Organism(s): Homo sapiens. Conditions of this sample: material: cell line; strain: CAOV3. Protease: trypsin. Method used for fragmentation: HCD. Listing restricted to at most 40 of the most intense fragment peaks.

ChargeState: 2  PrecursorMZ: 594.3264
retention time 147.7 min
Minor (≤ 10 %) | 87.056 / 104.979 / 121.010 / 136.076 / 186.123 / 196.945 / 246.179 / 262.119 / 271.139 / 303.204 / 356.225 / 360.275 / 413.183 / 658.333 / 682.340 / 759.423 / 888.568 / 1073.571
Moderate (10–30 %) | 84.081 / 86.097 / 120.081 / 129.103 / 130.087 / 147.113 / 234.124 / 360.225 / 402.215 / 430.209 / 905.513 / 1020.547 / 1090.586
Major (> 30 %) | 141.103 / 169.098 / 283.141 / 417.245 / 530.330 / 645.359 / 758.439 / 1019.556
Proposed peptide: PANFLDLGGGVK
Certainty: near certain
Not ruled out: none
Mods: none | Error: +3.0 ppm | Explained intensity: 93% | Bond coverage: 11 of 11 | Protein match: Succinate--CoA ligase [GDP-forming] subunit beta, mitochondrial (SUCLG2, Q96I99) | Position in protein: 327-338 | Protein's organism: Homo sapiens | Observed mass: 1186.638 Da
Matched peaks: a2 141.103, b2 169.098, b3 283.141, y6 530.330, y10 1019.556, y7 645.359, y8 758.439, y5 417.245, L/I immonium 86.097, y11 1090.586, a4 402.215, y9 905.513, F immonium 120.081, K-NH3 immonium 84.081, y1 147.113, b4 430.209, y1-H2O 129.103, y1-NH3 130.087, int(NF-CO) 234.124, y4 360.225, int(NF) 262.119, y3 303.204, b4-NH3 413.183, N immonium 87.056, y11-NH3 1073.571, y2 246.179, int(GGGV) 271.139